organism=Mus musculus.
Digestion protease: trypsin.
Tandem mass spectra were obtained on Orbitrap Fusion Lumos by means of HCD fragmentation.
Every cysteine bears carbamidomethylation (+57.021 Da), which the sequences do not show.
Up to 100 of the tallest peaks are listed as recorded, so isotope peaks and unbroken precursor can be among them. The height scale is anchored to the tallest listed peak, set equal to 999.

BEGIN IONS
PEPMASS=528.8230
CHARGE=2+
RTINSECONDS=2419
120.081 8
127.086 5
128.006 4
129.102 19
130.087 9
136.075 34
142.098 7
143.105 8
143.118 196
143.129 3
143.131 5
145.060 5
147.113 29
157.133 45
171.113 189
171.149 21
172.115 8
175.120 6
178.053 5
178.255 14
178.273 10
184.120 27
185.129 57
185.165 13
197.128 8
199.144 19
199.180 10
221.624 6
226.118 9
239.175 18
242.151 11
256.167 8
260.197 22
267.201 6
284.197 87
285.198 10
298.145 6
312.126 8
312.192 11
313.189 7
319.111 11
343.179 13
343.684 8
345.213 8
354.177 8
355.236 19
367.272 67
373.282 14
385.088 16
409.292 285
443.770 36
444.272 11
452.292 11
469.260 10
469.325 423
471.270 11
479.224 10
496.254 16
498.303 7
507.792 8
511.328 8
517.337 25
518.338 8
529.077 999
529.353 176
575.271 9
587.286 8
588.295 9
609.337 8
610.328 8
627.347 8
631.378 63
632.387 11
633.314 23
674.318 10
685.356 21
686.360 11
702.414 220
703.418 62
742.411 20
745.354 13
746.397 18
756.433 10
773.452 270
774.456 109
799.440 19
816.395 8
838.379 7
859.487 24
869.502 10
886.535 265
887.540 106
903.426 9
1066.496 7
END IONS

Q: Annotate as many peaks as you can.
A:
y1 +K	147.113
y2 +L	260.197
y3 +I	373.282
y5 +GS	517.337
y6 +N	631.378
y7 +A	702.414
y8 +A	773.452
y9 +L	886.535
y9(2+)	443.770
b2 +AV	171.113
b3 +L	284.197
b4 +A	355.236
y1-H2O	129.102
y1-NH3	130.087
y8-NH3	756.433
y9-NH3	869.502
a2	143.118
int GS	145.060
int LA-CO	157.133
int LA	185.129
int LAA	256.167
b2 13C	172.115
b3 13C	285.198
y9(2+) 13C	444.272
y5 13C	518.338
y6 13C	632.387
y7 13C	703.418
y8 13C	774.456
y9 13C	887.540

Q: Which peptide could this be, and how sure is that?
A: AVLAANGSILK (prob. 0.99)

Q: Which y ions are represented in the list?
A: y1, y2, y3, y5, y6, y7, y8 and y9.

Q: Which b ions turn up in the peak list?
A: b2, b3 and b4.

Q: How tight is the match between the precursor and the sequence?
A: With a calculated m/z of 528.8242, the error comes to -2.3 ppm.

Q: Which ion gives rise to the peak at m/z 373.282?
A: m/z 373.282: y3, the last 3 residues (ILK), charge 1+.